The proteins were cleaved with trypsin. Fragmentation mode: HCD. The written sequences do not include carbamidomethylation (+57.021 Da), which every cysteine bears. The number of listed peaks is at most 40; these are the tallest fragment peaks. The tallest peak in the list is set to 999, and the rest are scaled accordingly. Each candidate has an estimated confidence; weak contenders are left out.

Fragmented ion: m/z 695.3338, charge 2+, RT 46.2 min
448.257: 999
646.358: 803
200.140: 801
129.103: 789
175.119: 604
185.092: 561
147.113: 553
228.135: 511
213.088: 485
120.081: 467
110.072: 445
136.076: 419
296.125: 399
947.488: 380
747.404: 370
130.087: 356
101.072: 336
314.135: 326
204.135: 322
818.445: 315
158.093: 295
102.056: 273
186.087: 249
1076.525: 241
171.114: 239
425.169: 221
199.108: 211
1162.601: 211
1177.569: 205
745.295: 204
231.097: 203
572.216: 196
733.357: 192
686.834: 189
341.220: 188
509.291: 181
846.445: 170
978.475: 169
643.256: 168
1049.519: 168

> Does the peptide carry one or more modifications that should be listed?
No modifications to list.

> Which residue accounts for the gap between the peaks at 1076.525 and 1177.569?
Observed difference: 101.044. Matching residue: threonine (T). Residue mass: 101.048.

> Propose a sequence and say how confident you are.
{"DPTEEATPTPFGK": "99%"}

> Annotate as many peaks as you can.
102.056 = Imm-E, 120.081 = Imm-F, 129.103 = y1-H2O, 130.087 = y1-NH3, 147.113 = y1, 171.114 = int. PT-CO, 185.092 = a2, 199.108 = int. PT, 204.135 = y2, 213.088 = b2, 231.097 = int. TE, 296.125 = b3-H2O, 314.135 = b3, 425.169 = b4-H2O, 448.257 = y4, 572.216 = b5, 643.256 = b6, 646.358 = y6, 747.404 = y7, 818.445 = y8, 947.488 = y9, 1076.525 = y10, 1177.569 = y11

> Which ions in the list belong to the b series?
b2, b3, b5 and b6.

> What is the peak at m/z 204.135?
The peak at m/z 204.135 is assigned to y2, which represents the last 2 residues (GK), charge 1+.